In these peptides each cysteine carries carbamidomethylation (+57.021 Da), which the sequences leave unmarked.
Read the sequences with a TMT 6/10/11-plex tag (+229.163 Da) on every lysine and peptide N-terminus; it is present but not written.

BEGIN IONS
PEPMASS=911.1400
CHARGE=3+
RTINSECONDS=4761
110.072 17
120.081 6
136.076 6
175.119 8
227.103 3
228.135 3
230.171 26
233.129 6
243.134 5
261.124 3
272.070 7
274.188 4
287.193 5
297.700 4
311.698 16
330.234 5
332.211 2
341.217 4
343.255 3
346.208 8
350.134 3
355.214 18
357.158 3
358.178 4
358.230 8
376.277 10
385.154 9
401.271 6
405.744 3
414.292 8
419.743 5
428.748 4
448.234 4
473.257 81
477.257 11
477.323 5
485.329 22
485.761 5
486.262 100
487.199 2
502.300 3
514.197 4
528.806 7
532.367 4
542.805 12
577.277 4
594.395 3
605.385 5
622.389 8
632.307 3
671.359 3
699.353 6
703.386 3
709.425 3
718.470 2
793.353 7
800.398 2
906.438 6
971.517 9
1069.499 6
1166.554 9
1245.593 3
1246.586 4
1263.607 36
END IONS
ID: IAAHSFDLVVADPPYLSEECLR - very high, 99%
Modifications: only the fixed ones | Monoisotopic mass: 2730.3890 Da | Bond coverage: 16 of 21 | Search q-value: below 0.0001 | Protein: EEF1A lysine methyltransferase 1 (Eef1akmt1, Q9CY45) | Residues whose order the peaks leave open: V9-D12, S17-E18, C20-L21
Peak identities:
110.072,immonium H
120.081,immonium F
136.076,immonium Y
175.119,y1
230.171,cleaved tag
233.129,PY-CO internal
261.124,PY internal
311.698,b4^2
343.255,b1
346.208,b5-H2O^2
350.134,SFD internal
355.214,b5^2
358.178,PPY internal
414.292,b2
419.743,b6-H2O^2
428.748,b6^2
448.234,y3
477.257,b7-H2O^2
485.329,b3
486.262,b7^2
542.805,b8^2
577.277,y4
594.395,a4
622.389,b4
632.307,y10^2
709.425,b5
793.353,y6
906.438,y7
971.517,b7
1069.499,y8
1166.554,y9
1245.593,y10-H2O
1246.586,y10-NH3
1263.607,y10

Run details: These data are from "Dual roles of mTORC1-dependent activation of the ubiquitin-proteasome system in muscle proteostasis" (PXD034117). Species of origin: Mus musculus. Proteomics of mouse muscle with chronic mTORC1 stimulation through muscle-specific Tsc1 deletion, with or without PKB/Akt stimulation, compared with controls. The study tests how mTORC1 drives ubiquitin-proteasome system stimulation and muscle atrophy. Sample details: material: skeletal muscle. enzyme=trypsin. The mass spectrometer was Q Exactive HF.